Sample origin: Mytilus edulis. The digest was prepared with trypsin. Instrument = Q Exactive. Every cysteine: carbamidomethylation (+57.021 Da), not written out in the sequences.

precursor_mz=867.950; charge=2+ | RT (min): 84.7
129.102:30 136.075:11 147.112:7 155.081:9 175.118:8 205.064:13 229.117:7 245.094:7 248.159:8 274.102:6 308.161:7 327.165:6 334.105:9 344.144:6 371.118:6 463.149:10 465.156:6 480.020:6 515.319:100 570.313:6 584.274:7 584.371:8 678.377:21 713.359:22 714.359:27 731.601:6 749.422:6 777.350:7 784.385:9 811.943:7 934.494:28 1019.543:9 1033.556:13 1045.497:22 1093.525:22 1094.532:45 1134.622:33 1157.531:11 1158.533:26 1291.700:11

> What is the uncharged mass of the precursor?
Mass (neutral) 1733.885 Da, computed as (m/z − 1.00728) × 2.

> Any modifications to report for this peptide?
None.

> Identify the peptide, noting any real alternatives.
LDDTGVTVNAAYPGITK
Confidence: high

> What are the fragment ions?
y5+ at 515.319; y11+ at 1134.622; y1-H2O+ at 129.102; y9+ at 934.494; y6+ at 678.377; y10+ at 1033.556; Y immonium at 136.075; y2+ at 248.159; y1+ at 147.112; b2+ at 229.117; b3+ at 344.144; y7+ at 749.422; DTG internal at 274.102

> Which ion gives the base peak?
It is y5+ at m/z 515.319: the last 5 residues (PGITK), charge 1+.

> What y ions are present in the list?
y1, y2, y5, y6, y7, y9, y10 and y11.